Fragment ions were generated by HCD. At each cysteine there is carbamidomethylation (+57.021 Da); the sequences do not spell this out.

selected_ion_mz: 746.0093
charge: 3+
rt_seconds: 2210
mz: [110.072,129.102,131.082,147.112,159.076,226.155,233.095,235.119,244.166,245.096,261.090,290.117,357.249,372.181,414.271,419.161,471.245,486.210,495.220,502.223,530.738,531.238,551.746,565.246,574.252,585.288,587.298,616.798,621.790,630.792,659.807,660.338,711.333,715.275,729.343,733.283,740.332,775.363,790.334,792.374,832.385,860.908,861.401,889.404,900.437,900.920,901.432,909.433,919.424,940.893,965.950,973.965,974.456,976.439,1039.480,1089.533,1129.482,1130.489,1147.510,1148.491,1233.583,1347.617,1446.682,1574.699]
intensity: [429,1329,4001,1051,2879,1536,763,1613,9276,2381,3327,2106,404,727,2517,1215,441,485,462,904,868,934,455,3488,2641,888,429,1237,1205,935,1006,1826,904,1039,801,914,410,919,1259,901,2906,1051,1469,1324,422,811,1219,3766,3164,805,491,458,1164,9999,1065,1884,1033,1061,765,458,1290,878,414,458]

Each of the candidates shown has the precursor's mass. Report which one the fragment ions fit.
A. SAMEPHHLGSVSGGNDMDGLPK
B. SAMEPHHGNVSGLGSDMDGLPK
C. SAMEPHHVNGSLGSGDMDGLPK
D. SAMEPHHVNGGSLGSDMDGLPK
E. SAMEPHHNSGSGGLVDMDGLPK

C, i.e. SAMEPHHVNGSLGSGDMDGLPK.

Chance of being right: 99%
Peak identities:
- 110.072: imm. H
- 129.102: y1-H2O
- 131.082: a2
- 147.112: y1
- 159.076: b2
- 226.155: y2-H2O
- 233.095: internal-ME-CO
- 235.119: internal-PH
- 244.166: y2
- 261.090: internal-ME
- 290.117: b3
- 357.249: y3
- 414.271: y4
- 419.161: b4
- 471.245: internal-PHHV
- 502.223: b9^2+
- 530.738: b10^2+
- 531.238: b10^2+ isotope
- 565.246: b11-H2O^2+
- 574.252: b11^2+
- 585.288: internal-PHHVN
- 621.790: b12-H2O^2+
- 630.792: b12^2+
- 660.338: y6
- 740.332: prec-NH3^3+
- 775.363: y7
- 790.334: b7
- 792.374: y16^2+
- 832.385: y8
- 860.908: y17^2+
- 861.401: a8
- 889.404: b8
- 900.437: y18-H2O^2+
- 900.920: y18-NH3^2+
- 909.433: y18^2+
- 919.424: y9
- 973.965: y19^2+
- 976.439: y10
- 1039.480: y20^2+
- 1089.533: y11
- 1129.482: b11-H2O
- 1130.489: b11-H2O isotope
- 1147.510: b11
- 1233.583: y13
- 1347.617: y14
- 1446.682: y15